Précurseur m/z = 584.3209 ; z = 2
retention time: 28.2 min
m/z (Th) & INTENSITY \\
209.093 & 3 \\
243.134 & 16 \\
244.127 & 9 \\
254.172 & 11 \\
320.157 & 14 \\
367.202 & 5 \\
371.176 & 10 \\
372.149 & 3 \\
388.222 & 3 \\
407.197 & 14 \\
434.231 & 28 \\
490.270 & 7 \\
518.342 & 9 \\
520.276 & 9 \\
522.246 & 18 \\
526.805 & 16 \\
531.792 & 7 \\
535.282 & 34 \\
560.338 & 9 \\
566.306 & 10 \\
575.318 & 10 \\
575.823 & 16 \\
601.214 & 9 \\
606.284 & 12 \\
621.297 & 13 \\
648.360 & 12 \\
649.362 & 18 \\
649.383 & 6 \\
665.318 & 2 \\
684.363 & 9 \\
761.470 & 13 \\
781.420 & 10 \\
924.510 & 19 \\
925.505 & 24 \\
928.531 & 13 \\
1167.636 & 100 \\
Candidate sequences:
1. DKYLLTASTR, high
Modified residues: none
Molecular formula: C51H86N14O17
Precursor error: -2.0 ppm
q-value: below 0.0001
Matched peaks: 1167.64 (p), 535.28 (y_5), 434.23 (y_4), 924.51 (y_8), 526.81 (y_9^2+), 407.20 (b_3), 648.36 (y_6), 575.32 (p-H2O^2+), 520.28 (b_4), 244.13 (b_2)

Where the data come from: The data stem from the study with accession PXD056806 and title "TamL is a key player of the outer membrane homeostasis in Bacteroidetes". Species: Flavobacterium johnsoniae. Digestion enzyme: trypsin. The experiment used timsTOF Pro as its mass spectrometer.